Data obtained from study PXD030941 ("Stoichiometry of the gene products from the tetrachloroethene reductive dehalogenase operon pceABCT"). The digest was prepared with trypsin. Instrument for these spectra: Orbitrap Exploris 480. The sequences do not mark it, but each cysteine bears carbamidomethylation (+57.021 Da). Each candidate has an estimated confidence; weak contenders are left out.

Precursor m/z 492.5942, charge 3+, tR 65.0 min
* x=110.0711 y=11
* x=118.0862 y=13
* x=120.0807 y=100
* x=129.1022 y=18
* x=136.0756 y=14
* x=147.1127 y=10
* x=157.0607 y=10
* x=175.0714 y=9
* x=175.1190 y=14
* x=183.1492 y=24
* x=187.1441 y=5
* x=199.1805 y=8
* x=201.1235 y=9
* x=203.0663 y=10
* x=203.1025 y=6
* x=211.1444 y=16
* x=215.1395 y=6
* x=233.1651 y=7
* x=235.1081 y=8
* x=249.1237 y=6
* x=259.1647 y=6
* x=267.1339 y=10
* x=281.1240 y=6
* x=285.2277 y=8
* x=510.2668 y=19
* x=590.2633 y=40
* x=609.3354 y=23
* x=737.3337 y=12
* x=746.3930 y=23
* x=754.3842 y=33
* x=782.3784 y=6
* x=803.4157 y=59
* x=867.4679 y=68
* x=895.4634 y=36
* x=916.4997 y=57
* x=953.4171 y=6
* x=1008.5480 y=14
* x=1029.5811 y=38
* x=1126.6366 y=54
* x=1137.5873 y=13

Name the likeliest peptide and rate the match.
SDFPLLGHVTFSR (0.99)

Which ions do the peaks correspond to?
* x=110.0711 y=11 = immonium H
* x=118.0862 y=13 = n/a
* x=120.0807 y=100 = immonium F
* x=129.1022 y=18 = n/a
* x=136.0756 y=14 = n/a
* x=147.1127 y=10 = n/a
* x=157.0607 y=10 = n/a
* x=175.0714 y=9 = a2
* x=175.1190 y=14 = y1
* x=183.1492 y=24 = internal PL-CO
* x=187.1441 y=5 = n/a
* x=199.1805 y=8 = n/a
* x=201.1235 y=9 = internal VT
* x=203.0663 y=10 = b2
* x=203.1025 y=6 = n/a
* x=211.1444 y=16 = internal PL
* x=215.1395 y=6 = n/a
* x=233.1651 y=7 = n/a
* x=235.1081 y=8 = internal FS
* x=249.1237 y=6 = internal TF
* x=259.1647 y=6 = n/a
* x=267.1339 y=10 = n/a
* x=281.1240 y=6 = n/a
* x=285.2277 y=8 = n/a
* x=510.2668 y=19 = y4
* x=590.2633 y=40 = n/a
* x=609.3354 y=23 = y5
* x=737.3337 y=12 = n/a
* x=746.3930 y=23 = y6
* x=754.3842 y=33 = n/a
* x=782.3784 y=6 = n/a
* x=803.4157 y=59 = y7
* x=867.4679 y=68 = n/a
* x=895.4634 y=36 = n/a
* x=916.4997 y=57 = y8
* x=953.4171 y=6 = n/a
* x=1008.5480 y=14 = n/a
* x=1029.5811 y=38 = y9
* x=1126.6366 y=54 = y10
* x=1137.5873 y=13 = n/a

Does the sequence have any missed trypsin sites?
Missed sites: 0.